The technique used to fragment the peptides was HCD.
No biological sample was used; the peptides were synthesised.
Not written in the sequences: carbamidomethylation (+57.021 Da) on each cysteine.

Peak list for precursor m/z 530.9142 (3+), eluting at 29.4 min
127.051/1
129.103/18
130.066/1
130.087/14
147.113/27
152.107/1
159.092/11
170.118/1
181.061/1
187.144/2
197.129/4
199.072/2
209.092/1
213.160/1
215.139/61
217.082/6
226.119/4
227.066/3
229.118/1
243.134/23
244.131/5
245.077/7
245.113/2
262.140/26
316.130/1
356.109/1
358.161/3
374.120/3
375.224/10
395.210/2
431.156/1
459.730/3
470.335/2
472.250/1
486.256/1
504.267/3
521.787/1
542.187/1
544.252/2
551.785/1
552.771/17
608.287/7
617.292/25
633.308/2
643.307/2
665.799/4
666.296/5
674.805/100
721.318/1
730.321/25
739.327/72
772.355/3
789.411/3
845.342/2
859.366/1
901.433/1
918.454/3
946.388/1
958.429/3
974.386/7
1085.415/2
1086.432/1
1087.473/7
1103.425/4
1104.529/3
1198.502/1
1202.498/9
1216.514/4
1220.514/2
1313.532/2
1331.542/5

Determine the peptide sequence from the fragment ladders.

The precursor sits at m/z 530.9142 with charge 3+, so the neutral mass is 1589.721 Da.

Here is the y series, read from the C-terminus and starting from water plus a proton (19.018):
y1 147.113: +128.095 = K
y2 262.140: +115.027 = D
y3 375.224: +113.084 = L/I
y4 504.267: +129.043 = E
y5 633.308: +129.041 = E
y6 789.411: +156.103 = R
y7 918.454: +129.043 = E
y8 1104.529: +186.075 = W
Final y -> MH+: 486.20 = a gap (residues unknown)

b ions: N-terminus first, starting mass one proton (1.007):
b2 243.134: +242.127 = possibly E + L/I, or K + N
b3 358.161: +115.027 = D
b? 958.429: +600.268 = a gap (residues unknown)
b? 1087.473: +129.044 = E
b? 1216.514: +129.041 = E
Remainder from the last b ion to MH+ minus water: 356.20 = a gap (residues unknown)

From b 358.161, y 1104.529 and the neutral mass: 129.05 = E

These steps get as far as [gap 242.127]DEWEREELDK, leaving the gaps open. Any L could be I.

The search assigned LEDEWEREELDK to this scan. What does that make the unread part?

242.127: LE, 242.127 by calculation
Peptide mass: 1589.721 Da (calculated).

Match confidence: 99%
Identified fragments:
129.103: y1-H2O
130.087: y1-NH3
147.113: y1
159.092: W immonium
215.139: a2
217.082: internal-ED-CO
227.066: internal-ED-H2O
229.118: internal-LD
243.134: b2
244.131: y2-H2O
245.077: internal-ED
245.113: y2-NH3
262.140: y2
316.130: internal-EW
356.109: internal-EDE-H2O
358.161: b3
374.120: internal-EDE
375.224: y3
395.210: y6(2+)
431.156: internal-DEW
459.730: y7(2+)
486.256: y4-H2O
504.267: y4
544.252: y8-NH3(2+)
552.771: y8(2+)
608.287: y9-H2O(2+)
617.292: y9(2+)
633.308: y5
665.799: y10-H2O(2+)
666.296: y10-NH3(2+)
674.805: y10(2+)
730.321: y11-H2O(2+)
739.327: y11(2+)
789.411: y6
901.433: y7-NH3
918.454: y7
958.429: b7
1087.473: b8
1104.529: y8
1198.502: b9-H2O
1216.514: b9